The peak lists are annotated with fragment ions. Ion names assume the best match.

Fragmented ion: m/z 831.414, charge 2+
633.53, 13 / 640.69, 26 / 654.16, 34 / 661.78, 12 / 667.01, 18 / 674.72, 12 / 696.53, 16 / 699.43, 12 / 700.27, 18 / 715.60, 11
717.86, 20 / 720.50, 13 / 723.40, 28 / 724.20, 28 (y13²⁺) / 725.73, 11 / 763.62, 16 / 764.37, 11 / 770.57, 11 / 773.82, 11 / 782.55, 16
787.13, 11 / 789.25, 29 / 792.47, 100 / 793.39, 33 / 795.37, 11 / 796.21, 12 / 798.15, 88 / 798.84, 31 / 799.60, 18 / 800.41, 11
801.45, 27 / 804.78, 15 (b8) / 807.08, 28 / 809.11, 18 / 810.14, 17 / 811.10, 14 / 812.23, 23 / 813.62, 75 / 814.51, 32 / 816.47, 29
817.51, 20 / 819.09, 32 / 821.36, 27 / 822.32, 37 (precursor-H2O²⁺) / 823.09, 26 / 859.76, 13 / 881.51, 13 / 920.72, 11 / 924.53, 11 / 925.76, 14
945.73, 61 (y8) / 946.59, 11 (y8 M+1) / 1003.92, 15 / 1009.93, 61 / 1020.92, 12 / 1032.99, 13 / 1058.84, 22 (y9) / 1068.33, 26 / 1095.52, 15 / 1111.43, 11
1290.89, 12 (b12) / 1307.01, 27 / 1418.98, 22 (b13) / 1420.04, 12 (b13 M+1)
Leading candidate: SQAESTISMQNLQPK 0.90
Chemical formula: C68H116N20O26S | Intensity explained: 15% | Bonds covered: 6 of 14 | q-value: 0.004 | Measured neutral mass: 1660.813 Da | Order not fixed by the main ion series: S1-Q2, A3-T6, M9-L12, P14-K15

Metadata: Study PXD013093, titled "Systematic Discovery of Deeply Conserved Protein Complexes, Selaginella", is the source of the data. The sample is from Selaginella moellendorffii. The proteins were cleaved with trypsin. Tandem mass spectra were obtained on Orbitrap Fusion Lumos. Fragments were measured at unit resolution, so match them within 0.5 m/z.